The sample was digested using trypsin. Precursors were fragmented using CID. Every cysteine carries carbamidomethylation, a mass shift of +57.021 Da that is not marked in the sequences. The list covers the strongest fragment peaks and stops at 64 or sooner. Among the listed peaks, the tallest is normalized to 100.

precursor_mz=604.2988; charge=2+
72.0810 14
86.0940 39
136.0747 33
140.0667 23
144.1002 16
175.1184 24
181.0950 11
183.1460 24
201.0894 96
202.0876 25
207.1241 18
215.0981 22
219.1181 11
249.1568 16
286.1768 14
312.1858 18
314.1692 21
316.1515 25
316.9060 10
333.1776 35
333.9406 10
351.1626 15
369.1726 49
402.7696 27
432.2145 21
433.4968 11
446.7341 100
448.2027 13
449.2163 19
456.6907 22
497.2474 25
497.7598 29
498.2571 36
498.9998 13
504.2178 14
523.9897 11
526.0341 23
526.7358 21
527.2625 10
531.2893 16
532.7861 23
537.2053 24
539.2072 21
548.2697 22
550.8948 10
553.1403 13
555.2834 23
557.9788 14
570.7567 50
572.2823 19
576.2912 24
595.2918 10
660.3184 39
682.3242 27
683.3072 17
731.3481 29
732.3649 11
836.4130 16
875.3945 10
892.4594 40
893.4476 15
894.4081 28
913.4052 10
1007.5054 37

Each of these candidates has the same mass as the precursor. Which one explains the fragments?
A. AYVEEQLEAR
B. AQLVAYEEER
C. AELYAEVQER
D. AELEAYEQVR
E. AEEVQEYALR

C fits best. For the b and y ions, the match counts are 1 for A, 2 for B, 8 for C, 5 for D and 3 for E.

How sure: almost certain, 99%
What each peak is:
- 201.0894: b2
- 660.3184: y5
- 86.0940: immonium L/I
- 1007.5054: y8
- 136.0747: immonium Y
- 175.1184: y1
- 548.2697: b5
- 314.1692: b3
- 432.2145: y3
- 531.2893: y4
- 286.1768: a3
- 72.0810: immonium V
- 595.2918: prec-H2O++